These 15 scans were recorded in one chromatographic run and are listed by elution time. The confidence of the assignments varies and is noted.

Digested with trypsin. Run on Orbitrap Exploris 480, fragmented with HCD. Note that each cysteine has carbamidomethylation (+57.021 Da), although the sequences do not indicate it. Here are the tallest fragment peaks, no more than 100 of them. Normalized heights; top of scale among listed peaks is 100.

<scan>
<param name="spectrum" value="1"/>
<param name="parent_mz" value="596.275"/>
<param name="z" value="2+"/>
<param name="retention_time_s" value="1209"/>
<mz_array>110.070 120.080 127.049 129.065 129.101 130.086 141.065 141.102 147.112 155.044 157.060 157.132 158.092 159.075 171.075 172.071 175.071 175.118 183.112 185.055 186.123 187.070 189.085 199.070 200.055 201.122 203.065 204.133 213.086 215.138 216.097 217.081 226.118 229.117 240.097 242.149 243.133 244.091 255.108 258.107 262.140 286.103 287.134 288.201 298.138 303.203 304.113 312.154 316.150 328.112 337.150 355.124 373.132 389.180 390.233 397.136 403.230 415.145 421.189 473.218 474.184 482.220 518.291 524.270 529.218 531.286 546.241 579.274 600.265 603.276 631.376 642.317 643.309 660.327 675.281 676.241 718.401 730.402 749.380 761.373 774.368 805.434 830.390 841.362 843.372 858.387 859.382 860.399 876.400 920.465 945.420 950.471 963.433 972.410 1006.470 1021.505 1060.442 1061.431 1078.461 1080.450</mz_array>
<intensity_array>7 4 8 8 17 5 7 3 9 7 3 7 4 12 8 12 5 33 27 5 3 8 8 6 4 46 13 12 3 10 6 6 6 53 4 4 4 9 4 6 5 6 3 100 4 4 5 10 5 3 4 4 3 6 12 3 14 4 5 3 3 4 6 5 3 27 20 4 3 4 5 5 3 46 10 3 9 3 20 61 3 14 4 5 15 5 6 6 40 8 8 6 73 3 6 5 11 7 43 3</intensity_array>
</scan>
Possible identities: {"LDSN(deam)TEQDIR": 0.99}
Fragment matches:
158.092 y_1-NH3
175.071 DS-CO internal
175.118 y_1
185.055 DS-H2O internal
189.085 N(deam)T-CO internal
199.070 N(deam)T-H2O internal
201.122 a_2
203.065 DS internal
216.097 QD-CO internal
217.081 N(deam)T internal
229.117 b_2
240.097 EQ-H2O internal
244.091 QD internal
258.107 EQ internal
286.103 SN(deam)T-H2O internal
288.201 y_2
298.138 b_3-H2O
304.113 SN(deam)T internal
316.150 b_3
355.124 EQD-H2O internal
373.132 EQD internal
403.230 y_3
473.218 y_8-H2O^2+
474.184 N(deam)TEQ internal
482.220 y_8^2+
531.286 y_4
642.317 y_5-H2O
660.327 y_5
761.373 y_6
858.387 y_7-H2O
859.382 y_7-NH3
876.400 y_7
945.420 y_8-H2O
963.433 y_8
1060.442 y_9-H2O
1061.431 y_9-NH3
1078.461 y_9

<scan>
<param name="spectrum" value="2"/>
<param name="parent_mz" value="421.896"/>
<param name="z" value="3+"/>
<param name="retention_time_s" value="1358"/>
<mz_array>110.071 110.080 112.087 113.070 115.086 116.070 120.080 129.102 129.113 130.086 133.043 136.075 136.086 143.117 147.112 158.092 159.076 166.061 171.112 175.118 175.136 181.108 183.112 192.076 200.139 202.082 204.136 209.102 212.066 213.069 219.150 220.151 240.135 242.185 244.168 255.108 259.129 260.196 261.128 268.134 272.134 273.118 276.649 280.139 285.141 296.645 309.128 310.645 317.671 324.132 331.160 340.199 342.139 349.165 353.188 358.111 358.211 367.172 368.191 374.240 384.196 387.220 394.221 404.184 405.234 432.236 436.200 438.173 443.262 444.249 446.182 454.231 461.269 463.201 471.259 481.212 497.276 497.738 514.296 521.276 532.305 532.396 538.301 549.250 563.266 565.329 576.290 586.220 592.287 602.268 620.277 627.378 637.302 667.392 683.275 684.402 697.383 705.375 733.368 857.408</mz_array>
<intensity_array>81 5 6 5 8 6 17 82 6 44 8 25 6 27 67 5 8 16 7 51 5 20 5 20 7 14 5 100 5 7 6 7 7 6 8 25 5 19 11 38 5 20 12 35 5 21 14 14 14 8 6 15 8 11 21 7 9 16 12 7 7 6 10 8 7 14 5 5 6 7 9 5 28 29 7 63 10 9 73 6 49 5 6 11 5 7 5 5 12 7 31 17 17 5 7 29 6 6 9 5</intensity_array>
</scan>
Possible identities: unidentified

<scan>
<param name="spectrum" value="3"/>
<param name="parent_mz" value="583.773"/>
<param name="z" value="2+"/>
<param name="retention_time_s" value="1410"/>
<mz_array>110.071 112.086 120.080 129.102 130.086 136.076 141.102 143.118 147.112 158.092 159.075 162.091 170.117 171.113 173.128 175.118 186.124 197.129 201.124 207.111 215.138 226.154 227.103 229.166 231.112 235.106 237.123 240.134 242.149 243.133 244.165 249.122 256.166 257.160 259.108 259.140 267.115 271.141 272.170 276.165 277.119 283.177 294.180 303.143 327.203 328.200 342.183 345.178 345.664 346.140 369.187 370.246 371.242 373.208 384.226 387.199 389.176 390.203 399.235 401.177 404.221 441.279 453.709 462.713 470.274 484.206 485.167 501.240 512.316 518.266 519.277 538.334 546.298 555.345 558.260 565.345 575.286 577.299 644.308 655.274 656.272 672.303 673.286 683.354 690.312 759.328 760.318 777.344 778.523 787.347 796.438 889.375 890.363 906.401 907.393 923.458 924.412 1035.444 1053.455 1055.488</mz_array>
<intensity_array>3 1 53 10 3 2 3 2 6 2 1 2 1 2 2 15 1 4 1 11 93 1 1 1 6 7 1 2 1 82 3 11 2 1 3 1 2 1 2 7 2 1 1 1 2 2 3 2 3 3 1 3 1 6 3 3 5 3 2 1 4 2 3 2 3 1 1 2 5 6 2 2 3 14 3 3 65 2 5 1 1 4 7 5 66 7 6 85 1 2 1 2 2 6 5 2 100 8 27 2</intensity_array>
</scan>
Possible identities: {"IEFSN(deam)GNQTR": 0.99}
Fragment matches:
112.086 immonium R-NH3
120.080 immonium F
158.092 y_1-NH3
175.118 y_1
207.111 FS-CO internal
215.138 a_2
235.106 FS internal
243.133 b_2
249.122 EF-CO internal
259.108 EF-H2O internal
259.140 y_2-NH3
276.165 y_2
277.119 EF internal
387.199 y_3-NH3
389.176 y_7^2+
390.203 b_3
401.177 GNQT internal
404.221 y_3
453.709 y_8-H2O^2+
462.713 y_8^2+
501.240 y_4-NH3
518.266 y_4
558.260 y_5-NH3
575.286 y_5
672.303 y_6-H2O
673.286 y_6-NH3
690.312 y_6
759.328 y_7-H2O
760.318 y_7-NH3
777.344 y_7
906.401 y_8-H2O
907.393 y_8-NH3
924.412 y_8
1035.444 y_9-H2O
1053.455 y_9

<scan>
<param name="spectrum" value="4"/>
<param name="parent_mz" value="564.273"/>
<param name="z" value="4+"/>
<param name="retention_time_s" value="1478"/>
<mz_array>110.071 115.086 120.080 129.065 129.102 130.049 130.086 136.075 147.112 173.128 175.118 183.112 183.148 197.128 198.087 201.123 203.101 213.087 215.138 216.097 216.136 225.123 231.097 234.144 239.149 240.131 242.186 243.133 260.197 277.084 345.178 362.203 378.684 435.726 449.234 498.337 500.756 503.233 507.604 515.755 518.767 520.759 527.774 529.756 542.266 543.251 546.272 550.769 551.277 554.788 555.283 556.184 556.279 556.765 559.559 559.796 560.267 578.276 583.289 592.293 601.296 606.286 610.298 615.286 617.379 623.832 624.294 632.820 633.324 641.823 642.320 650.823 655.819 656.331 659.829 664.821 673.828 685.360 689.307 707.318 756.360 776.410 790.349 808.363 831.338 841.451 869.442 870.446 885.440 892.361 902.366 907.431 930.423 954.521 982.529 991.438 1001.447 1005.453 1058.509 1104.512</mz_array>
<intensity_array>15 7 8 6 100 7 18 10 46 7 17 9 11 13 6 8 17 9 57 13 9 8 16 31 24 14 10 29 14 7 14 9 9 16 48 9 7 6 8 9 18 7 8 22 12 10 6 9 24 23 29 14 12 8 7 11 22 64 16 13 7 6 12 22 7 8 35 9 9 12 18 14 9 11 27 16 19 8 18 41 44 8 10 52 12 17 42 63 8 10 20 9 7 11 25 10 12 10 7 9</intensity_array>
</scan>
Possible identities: {"EIIKKDDEM(ox)EVVTEESQSK via the M+1 peak": 0.99}
Fragment matches:
129.102 y_1-H2O
130.086 y_1-NH3
147.112 y_1
215.138 a_2
216.136 y_2-H2O
225.123 y_4^2+
234.144 y_2
243.133 b_2
345.178 y_3-NH3
362.203 y_3
449.234 y_4
550.769 b_9-H2O^2+
560.267 y_5-H2O
578.276 y_5
615.286 b_10-H2O^2+
624.294 b_10^2+
664.821 b_11-H2O^2+
673.828 b_11^2+
689.307 y_6-H2O
707.318 y_6
790.349 y_7-H2O
808.363 y_7
907.431 y_8

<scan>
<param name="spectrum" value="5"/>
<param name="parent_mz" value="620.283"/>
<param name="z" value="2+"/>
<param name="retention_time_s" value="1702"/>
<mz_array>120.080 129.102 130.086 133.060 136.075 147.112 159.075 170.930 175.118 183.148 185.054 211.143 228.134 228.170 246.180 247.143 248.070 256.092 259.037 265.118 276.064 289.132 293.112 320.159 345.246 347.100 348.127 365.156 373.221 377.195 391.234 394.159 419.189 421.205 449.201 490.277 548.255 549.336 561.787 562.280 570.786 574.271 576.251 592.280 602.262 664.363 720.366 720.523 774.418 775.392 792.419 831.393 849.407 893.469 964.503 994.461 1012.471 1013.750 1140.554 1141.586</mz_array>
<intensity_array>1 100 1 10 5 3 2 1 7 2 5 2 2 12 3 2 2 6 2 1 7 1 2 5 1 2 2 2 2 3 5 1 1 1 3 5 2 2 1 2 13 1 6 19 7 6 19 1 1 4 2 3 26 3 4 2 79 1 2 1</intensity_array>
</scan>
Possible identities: {"DCATQN(deam)GFVVK": 0.90}
Fragment matches:
120.080 immonium F
129.102 y_1-H2O
130.086 y_1-NH3
147.112 y_1
228.170 y_2-H2O
246.180 y_2
248.070 a_2
276.064 b_2
345.246 y_3
347.100 b_3
549.336 y_5
664.363 y_6
775.392 y_7-NH3
792.419 y_7
893.469 y_8
964.503 y_9

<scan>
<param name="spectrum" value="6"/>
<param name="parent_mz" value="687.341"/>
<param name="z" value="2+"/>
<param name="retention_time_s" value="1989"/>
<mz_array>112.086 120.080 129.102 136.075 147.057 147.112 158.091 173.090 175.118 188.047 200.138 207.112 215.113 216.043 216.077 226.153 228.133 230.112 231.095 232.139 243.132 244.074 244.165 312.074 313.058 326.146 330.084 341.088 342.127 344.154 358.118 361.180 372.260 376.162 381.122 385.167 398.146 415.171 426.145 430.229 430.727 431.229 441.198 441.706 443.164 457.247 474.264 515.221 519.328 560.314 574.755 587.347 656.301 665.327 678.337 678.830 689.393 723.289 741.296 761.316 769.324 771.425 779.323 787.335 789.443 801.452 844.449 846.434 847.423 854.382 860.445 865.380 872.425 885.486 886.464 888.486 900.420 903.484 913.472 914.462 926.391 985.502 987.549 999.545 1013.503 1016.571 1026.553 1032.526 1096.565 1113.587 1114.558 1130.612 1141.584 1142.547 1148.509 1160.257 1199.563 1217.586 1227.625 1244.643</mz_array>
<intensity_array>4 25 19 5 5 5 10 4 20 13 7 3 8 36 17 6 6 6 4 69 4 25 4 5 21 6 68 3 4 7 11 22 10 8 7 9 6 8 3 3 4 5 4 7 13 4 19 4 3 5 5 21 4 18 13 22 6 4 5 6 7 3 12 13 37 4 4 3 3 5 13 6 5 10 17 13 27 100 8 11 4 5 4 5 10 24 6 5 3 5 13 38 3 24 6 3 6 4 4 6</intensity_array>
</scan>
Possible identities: not identified

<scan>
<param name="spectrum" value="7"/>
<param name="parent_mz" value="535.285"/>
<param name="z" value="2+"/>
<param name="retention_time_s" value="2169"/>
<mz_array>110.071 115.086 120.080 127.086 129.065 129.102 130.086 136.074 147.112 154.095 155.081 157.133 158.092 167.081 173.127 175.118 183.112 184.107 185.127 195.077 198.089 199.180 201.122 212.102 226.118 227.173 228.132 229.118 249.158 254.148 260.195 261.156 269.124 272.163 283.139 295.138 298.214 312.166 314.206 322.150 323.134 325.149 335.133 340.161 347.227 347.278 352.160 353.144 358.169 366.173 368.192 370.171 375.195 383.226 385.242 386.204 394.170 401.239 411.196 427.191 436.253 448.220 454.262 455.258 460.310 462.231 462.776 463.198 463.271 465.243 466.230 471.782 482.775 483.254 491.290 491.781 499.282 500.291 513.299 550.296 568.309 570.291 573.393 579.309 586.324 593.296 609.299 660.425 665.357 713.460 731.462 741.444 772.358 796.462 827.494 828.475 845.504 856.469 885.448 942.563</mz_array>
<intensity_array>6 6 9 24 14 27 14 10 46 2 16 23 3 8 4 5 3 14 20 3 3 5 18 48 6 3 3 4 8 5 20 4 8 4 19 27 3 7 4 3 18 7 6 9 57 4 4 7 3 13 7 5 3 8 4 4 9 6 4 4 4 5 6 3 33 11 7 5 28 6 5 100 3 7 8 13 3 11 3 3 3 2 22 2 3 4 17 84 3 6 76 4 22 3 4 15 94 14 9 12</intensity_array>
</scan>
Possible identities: {"ALIYFSNNK": 0.90}
Fragment matches:
120.080 immonium F
129.102 y_1-H2O
130.086 y_1-NH3
136.074 immonium Y
147.112 y_1
157.133 a_2
185.127 b_2
261.156 y_2
298.214 b_3
358.169 y_3-NH3
375.195 y_3
462.231 y_4
609.299 y_5
772.358 y_6
885.448 y_7

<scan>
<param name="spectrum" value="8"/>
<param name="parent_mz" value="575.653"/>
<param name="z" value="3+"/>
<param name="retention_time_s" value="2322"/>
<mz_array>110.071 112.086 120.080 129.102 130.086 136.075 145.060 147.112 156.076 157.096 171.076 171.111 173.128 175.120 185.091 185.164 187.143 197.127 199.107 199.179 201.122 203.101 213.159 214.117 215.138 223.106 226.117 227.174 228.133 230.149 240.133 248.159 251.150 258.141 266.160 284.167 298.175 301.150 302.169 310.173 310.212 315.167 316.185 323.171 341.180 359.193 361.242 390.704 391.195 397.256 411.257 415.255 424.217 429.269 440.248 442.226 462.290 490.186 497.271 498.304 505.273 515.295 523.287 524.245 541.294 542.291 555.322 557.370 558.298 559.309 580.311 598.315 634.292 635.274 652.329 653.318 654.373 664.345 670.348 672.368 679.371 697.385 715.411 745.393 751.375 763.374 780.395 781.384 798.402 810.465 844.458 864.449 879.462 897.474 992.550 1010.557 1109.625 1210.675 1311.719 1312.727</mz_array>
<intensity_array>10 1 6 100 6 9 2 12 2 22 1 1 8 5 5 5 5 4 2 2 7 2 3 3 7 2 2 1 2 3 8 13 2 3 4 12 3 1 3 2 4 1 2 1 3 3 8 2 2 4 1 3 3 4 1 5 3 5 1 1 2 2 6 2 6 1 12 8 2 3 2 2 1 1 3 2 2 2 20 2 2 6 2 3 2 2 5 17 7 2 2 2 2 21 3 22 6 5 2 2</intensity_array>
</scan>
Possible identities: {"GVGSLTTVIVQN(deam)GTLHK": 0.98}
Fragment matches:
110.071 immonium H
129.102 a_2
130.086 y_1-NH3
145.060 GS internal
147.112 y_1
157.096 b_2
173.128 SL-CO internal
185.091 TT-H2O internal
185.164 VI-CO internal
187.143 LT-CO internal
197.127 LT-H2O internal
201.122 SL internal
203.101 TT internal
213.159 VI internal
214.117 b_3
215.138 LT internal
228.133 VQ internal
251.150 LH internal
266.160 y_2-H2O
284.167 y_2
298.175 LTT-H2O internal
301.150 b_4
302.169 SLT internal
316.185 LTT internal
359.193 GSLT internal
390.704 y_7-H2O^2+
391.195 y_7-NH3^2+
397.256 y_3
415.255 LTTV internal
497.271 b_6-H2O
498.304 y_4
555.322 y_5
598.315 b_7-H2O
653.318 y_6-NH3
670.348 y_6
697.385 b_8-H2O
780.395 y_7-H2O
781.384 y_7-NH3
798.402 y_7
810.465 b_9-H2O
879.462 y_8-H2O
897.474 y_8
992.550 y_9-H2O
1010.557 y_9
1109.625 y_10
1210.675 y_11
1311.719 y_12
1312.727 y_12 isotope

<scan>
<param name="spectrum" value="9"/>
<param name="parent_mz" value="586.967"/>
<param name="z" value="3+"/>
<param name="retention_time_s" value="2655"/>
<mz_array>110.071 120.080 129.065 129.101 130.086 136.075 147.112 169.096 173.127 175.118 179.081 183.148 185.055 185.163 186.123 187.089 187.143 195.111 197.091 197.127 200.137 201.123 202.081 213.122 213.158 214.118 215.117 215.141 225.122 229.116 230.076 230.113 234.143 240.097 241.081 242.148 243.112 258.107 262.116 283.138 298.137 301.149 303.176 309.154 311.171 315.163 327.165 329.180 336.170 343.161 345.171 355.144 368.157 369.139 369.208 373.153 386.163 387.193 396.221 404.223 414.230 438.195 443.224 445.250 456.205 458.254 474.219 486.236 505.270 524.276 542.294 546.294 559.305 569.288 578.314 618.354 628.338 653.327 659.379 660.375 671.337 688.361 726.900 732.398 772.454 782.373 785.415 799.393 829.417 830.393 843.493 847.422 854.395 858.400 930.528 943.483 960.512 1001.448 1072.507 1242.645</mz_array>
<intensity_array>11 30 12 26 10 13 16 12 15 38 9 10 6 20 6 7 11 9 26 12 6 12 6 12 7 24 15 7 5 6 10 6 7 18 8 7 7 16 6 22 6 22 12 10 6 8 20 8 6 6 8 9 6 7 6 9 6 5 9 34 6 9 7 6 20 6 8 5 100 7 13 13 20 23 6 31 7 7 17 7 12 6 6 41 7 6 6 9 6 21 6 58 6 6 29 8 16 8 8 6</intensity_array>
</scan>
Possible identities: {"VNSLQEQIN(deam)NLTTQR": 0.98}
Fragment matches:
173.127 SL-CO internal
175.118 y_1
186.123 a_2
197.091 b_2-NH3
201.123 SL internal
202.081 NS internal
214.118 b_2
229.116 IN(deam) internal
230.076 N(deam)N internal
230.113 TQ internal
240.097 QE-H2O internal
242.148 LQ internal
258.107 QE internal
283.138 b_3-H2O
301.149 b_3
303.176 y_2
311.171 SLQ-H2O internal
315.163 NSL internal
329.180 SLQ internal
343.161 IN(deam)N internal
368.157 QEQ-H2O internal
386.163 QEQ internal
387.193 y_3-NH3
396.221 b_4-H2O
404.223 y_3
414.230 b_4
443.224 NSLQ internal
505.270 y_4
524.276 b_5-H2O
542.294 b_5
618.354 y_5
653.327 b_6-H2O
671.337 b_6
732.398 y_6
799.393 b_7
829.417 y_7-H2O
830.393 y_7-NH3
847.422 y_7
943.483 y_8-NH3
960.512 y_8

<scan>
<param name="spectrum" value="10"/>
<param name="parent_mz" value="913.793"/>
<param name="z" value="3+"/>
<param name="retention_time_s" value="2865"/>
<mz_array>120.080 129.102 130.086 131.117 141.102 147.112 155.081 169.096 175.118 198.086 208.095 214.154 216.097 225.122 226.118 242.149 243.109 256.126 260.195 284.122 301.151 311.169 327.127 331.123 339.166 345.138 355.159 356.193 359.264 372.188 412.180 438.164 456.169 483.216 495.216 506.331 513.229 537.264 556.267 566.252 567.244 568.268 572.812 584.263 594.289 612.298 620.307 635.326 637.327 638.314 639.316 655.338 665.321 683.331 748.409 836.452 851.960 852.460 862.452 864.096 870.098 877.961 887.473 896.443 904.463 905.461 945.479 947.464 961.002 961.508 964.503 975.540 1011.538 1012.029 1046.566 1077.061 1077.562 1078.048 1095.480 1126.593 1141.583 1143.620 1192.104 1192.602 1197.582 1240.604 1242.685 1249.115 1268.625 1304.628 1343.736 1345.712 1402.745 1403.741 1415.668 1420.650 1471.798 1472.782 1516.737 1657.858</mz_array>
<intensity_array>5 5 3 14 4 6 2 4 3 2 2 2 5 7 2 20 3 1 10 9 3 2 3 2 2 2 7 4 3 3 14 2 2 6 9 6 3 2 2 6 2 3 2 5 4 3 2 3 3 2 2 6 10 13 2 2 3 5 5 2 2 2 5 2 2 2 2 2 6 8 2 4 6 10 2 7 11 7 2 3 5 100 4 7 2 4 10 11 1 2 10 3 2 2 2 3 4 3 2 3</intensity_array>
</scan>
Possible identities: {"IQNTEMTFAGSRPIDIQTNDFVIK via the M+1 peak": 0.99}
Fragment matches:
120.080 immonium F
129.102 y_1-H2O
130.086 y_1-NH3
147.112 y_1
198.086 AGS-H2O internal
214.154 a_2
216.097 AGS internal
225.122 b_2-NH3
242.149 b_2
260.195 y_2
327.127 NTE-H2O internal
331.123 TND internal
339.166 b_3-NH3
345.138 NTE internal
356.193 b_3
359.264 y_3
506.331 y_4
568.268 b_5-H2O
836.452 y_7
851.960 y_15^2+
852.460 y_15^2+ isotope
887.473 y_16^2+
961.002 y_17^2+
961.508 y_17^2+ isotope
964.503 y_8
1011.538 y_18^2+
1077.061 y_19^2+
1077.562 y_19^2+ isotope
1141.583 y_20^2+
1192.104 y_21^2+
1192.602 y_10
1240.604 y_22-NH3^2+
1249.115 y_22^2+
1304.628 y_23-NH3^2+
1402.745 y_12
1403.741 y_12 isotope
1415.668 b_13-H2O

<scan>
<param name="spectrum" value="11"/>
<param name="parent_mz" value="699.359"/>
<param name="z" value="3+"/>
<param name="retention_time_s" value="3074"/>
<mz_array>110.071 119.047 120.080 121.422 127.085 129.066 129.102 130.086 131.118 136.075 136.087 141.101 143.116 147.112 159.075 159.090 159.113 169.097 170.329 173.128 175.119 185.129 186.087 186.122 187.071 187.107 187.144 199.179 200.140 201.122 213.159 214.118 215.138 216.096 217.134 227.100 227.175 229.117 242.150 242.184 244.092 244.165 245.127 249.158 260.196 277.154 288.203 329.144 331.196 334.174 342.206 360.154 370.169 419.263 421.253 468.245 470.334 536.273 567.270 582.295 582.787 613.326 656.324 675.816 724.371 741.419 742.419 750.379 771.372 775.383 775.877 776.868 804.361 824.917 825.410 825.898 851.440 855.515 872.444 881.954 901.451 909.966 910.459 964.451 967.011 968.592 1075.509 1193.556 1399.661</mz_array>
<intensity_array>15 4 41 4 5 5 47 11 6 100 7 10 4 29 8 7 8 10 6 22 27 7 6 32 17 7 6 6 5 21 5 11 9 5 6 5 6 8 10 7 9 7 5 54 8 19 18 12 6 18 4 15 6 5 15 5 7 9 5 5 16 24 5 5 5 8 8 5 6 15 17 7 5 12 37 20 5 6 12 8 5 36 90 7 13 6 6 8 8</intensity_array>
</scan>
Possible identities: {"YLGLVSIADRDEIN(deam)DFVR": 0.90}
Fragment matches:
120.080 immonium F
136.075 immonium Y
175.119 y_1
249.158 a_2
277.154 b_2
334.174 b_3
421.253 y_3
536.273 y_4
582.787 y_9^2+
675.816 y_11^2+
775.877 y_13^2+
825.410 y_14^2+
881.954 y_15^2+
901.451 y_16-H2O^2+
910.459 y_16^2+
967.011 y_17^2+

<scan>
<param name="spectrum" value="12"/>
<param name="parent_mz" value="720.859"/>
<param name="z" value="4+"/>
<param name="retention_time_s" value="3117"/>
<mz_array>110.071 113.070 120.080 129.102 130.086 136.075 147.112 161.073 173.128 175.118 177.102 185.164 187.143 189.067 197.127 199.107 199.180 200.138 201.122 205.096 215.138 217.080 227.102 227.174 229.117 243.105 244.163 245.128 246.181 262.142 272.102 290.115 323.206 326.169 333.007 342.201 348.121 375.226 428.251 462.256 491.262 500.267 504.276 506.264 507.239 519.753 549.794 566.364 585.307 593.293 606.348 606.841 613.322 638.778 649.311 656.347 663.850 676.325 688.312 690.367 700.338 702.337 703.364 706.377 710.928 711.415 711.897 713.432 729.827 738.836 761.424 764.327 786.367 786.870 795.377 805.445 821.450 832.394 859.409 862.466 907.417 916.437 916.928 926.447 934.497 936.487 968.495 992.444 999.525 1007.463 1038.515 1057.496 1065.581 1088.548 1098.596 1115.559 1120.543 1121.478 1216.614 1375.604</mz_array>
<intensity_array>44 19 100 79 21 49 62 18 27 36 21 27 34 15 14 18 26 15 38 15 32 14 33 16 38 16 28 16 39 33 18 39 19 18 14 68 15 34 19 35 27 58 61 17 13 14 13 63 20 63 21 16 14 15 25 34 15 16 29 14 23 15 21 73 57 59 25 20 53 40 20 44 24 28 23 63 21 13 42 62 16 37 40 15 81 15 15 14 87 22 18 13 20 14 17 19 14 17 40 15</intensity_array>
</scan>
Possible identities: {"GMTMPGHLGHEQVTIQNLEVIMTDVK via the M+2 peak": 0.98}
Fragment matches:
110.071 immonium H
129.102 y_1-H2O
130.086 y_1-NH3
147.112 y_1
161.073 a_2
189.067 b_2
246.181 y_2
272.102 b_3-H2O
290.115 b_3
342.201 LEV internal
348.121 MTD internal
462.256 y_4
593.293 y_5
638.778 b_12^2+
688.312 b_13^2+
706.377 y_6
729.827 b_14-H2O^2+
738.836 b_14^2+
786.367 b_15-H2O^2+
786.870 b_15-NH3^2+
795.377 b_15^2+
805.445 y_7
859.409 b_16^2+
907.417 b_17-H2O^2+
916.437 b_17^2+
934.497 y_8
1375.604 b_13

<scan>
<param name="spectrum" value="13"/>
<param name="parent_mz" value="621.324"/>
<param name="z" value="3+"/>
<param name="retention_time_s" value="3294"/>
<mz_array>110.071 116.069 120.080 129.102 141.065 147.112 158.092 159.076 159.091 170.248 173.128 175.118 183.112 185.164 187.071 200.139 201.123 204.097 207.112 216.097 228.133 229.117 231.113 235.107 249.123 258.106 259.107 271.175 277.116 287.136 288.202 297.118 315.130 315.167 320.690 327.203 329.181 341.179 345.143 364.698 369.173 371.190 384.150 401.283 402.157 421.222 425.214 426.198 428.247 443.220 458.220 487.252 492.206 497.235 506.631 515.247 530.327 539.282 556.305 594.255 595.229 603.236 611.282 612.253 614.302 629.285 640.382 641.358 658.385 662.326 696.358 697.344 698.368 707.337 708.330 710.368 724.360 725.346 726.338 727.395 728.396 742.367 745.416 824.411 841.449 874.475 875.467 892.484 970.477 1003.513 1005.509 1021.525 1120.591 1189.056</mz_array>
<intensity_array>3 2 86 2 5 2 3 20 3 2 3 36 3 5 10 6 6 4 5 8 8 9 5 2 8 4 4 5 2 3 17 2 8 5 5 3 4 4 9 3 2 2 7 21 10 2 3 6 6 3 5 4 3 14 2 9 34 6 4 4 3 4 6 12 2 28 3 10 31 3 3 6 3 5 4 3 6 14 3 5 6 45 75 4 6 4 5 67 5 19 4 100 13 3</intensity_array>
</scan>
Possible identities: {"N(deam)AQSLNLVEFSQEIIR": 0.99}
Fragment matches:
120.080 immonium F
158.092 y_1-NH3
159.076 a_2
173.128 SL-CO internal
175.118 y_1
183.112 SL-H2O internal
187.071 b_2
200.139 LN-CO internal
201.123 SL internal
207.112 FS-CO internal
216.097 QS internal
228.133 LN internal
229.117 VE internal
235.107 FS internal
249.123 EF-CO internal
258.106 QE internal
259.107 EF-H2O internal
271.175 y_2-NH3
277.116 EF internal
287.136 a_3
288.202 y_2
297.118 b_3-H2O
315.130 b_3
320.690 y_5-H2O^2+
327.203 NLV internal
329.181 QSL internal
364.698 y_6-NH3^2+
371.190 QEI internal
384.150 b_4-H2O
401.283 y_3
402.157 b_4
428.247 SLNL internal
443.220 QSLN internal
458.220 SQEI internal
487.252 a_5
492.206 EFSQ internal
497.235 b_5-H2O
515.247 b_5
530.327 y_4
611.282 b_6-H2O
612.253 b_6-NH3
629.285 b_6
640.382 y_5-H2O
641.358 y_5-NH3
658.385 y_5
724.360 b_7-H2O
725.346 b_7-NH3
728.396 y_6-NH3
742.367 b_7
745.416 y_6
824.411 b_8-NH3
874.475 y_7-H2O
875.467 y_7-NH3
892.484 y_7
970.477 b_9
1003.513 y_8-H2O
1021.525 y_8
1120.591 y_9

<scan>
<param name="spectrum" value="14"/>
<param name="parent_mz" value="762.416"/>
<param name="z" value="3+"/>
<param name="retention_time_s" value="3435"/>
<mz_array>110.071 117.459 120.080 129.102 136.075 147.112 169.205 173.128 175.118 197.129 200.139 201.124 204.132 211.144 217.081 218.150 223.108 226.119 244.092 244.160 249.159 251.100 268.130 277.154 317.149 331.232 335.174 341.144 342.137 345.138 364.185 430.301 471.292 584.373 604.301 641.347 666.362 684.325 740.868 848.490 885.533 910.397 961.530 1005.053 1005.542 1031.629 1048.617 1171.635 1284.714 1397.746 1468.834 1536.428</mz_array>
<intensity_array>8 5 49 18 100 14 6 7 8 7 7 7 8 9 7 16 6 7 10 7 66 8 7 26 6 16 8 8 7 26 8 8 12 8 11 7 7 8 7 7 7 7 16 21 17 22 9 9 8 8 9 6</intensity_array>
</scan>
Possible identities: no reliable match

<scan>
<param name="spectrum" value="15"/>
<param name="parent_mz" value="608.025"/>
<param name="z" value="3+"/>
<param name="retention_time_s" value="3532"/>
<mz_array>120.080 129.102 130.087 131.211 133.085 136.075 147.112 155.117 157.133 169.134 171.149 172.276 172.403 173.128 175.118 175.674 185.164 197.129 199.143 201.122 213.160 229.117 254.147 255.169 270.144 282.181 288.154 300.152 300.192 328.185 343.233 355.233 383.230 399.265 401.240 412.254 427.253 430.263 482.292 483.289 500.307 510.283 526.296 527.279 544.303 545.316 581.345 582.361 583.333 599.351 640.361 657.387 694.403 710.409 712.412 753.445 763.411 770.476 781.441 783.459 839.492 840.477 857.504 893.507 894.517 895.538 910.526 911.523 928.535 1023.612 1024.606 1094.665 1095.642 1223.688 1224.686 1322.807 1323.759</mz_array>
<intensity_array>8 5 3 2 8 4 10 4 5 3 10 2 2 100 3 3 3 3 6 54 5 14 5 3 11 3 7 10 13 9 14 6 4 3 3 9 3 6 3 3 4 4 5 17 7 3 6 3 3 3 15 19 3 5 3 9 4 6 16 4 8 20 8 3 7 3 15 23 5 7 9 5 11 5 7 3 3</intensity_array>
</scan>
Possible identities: {"SLSIVVE(-h2o)ALASLLNSPVK": 0.45, "SLSIVVEALAS(-h2o)LLNSPVK": 0.35, "other": 0.20}
Fragment matches (best match):
129.102 y_1-H2O
130.087 y_1-NH3
147.112 y_1
169.134 PV-CO internal
171.149 VV-CO internal
173.128 a_2
185.164 IV-CO internal
197.129 PV internal
199.143 VV internal
201.122 b_2
213.160 IV internal
270.144 b_3-H2O
282.181 SIV-H2O internal
288.154 b_3
300.192 SIV internal
343.233 y_3
383.230 b_4-H2O
401.240 b_4
412.254 y_4-H2O
430.263 y_4
482.292 b_5-H2O
500.307 b_5
526.296 y_5-H2O
527.279 y_5-NH3
544.303 y_5
640.361 y_6-NH3
657.387 y_6
710.409 b_7
753.445 y_7-NH3
770.476 y_7
781.441 b_8
839.492 y_8-H2O
840.477 y_8-NH3
857.504 y_8
894.517 b_9
910.526 y_9-H2O
911.523 y_9-NH3
928.535 y_9
1023.612 y_10-H2O
1024.606 y_10-NH3
1094.665 y_11-H2O
1095.642 y_11-NH3
1223.688 y_12